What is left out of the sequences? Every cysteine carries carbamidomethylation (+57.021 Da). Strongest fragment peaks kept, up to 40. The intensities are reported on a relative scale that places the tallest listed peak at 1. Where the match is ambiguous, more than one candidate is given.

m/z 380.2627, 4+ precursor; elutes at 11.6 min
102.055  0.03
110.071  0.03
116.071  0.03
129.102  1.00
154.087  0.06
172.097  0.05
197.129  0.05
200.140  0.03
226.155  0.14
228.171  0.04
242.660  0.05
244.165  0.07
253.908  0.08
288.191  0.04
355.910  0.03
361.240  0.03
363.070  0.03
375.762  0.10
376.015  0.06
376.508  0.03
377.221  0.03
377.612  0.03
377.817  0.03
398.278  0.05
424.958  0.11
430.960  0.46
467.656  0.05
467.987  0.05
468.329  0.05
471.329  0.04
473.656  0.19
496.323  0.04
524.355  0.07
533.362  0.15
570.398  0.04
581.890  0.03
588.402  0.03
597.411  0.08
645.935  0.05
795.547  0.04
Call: VKPKAAKPKVVKPK (99%)
Elemental formula: C72H132N20O15
Theoretical neutral mass: 1517.0181 Da
Protein match: Histone H1.2 (H1-2, P16403)
Precursor neutral mass: 1517.022 Da
Labelled peaks:
102.055  0.03 <none>
110.071  0.03 <none>
116.071  0.03 <none>
129.102  1.00 <y1-H2O>
154.087  0.06 <none>
172.097  0.05 <none>
197.129  0.05 <none>
200.140  0.03 <none>
226.155  0.14 <y2-H2O>
228.171  0.04 <b2>
242.660  0.05 <none>
244.165  0.07 <y2>
253.908  0.08 <none>
288.191  0.04 <none>
355.910  0.03 <y10^3>
361.240  0.03 <none>
363.070  0.03 <none>
375.762  0.10 <precursor-H2O^4>
376.015  0.06 <precursor-H2O^4+i>
376.508  0.03 <none>
377.221  0.03 <none>
377.612  0.03 <none>
377.817  0.03 <none>
398.278  0.05 <y7^2>
424.958  0.11 <none>
430.960  0.46 <y12^3>
467.656  0.05 <none>
467.987  0.05 <none>
468.329  0.05 <none>
471.329  0.04 <y4>
473.656  0.19 <y13^3>
496.323  0.04 <internal PKAAK>
524.355  0.07 <b5>
533.362  0.15 <y10^2>
570.398  0.04 <y5>
581.890  0.03 <none>
588.402  0.03 <none>
597.411  0.08 <y11^2>
645.935  0.05 <y12^2>
795.547  0.04 <y7>

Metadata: The sample was taken from Homo sapiens. Sample details: genotype: CPE knockout. The peptides went into the measurement without being digested by a protease. The instrument in this experiment was Orbitrap Exploris 480.